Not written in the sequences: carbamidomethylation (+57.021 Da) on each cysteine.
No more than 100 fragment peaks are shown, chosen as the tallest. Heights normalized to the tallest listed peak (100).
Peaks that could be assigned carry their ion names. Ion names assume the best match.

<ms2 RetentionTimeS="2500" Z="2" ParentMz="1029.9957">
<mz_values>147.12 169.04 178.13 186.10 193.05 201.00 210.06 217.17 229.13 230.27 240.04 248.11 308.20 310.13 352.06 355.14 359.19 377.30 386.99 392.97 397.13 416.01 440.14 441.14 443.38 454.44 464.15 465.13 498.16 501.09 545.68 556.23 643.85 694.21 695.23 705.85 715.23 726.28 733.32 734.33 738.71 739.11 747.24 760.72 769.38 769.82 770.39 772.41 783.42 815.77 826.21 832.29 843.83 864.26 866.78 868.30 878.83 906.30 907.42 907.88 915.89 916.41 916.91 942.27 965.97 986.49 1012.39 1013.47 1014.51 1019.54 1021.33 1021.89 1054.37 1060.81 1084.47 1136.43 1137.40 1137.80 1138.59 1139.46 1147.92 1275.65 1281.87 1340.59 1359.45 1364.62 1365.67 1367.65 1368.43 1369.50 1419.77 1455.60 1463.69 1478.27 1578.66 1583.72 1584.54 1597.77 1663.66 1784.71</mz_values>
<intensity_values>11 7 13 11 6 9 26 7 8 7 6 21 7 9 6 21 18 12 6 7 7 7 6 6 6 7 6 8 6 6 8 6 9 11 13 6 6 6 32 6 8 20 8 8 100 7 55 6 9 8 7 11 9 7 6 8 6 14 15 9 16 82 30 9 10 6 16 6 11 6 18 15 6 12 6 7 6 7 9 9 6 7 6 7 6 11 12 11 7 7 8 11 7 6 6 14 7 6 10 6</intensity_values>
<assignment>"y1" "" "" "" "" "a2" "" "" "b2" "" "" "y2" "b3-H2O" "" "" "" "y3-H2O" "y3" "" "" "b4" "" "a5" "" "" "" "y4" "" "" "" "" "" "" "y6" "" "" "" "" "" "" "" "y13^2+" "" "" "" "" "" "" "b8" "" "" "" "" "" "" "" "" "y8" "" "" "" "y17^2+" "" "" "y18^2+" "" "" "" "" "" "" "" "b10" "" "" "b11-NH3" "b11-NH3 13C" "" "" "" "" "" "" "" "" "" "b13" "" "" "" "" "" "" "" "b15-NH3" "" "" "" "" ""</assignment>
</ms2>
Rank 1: EVPAADLSDRVPDTESETK
Confidence: 99%
Formula: C85H139N23O36; Theoretical neutral mass: 2057.9753 Da; Error: +0.7 ppm; Intensity explained: 25%; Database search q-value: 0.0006; Peptide ends: one end was not made by the enzyme

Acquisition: The proteins had been digested by trypsin. The data were collected using HCD fragmentation. Low-resolution MS/MS; allow 0.5 m/z on fragment masses.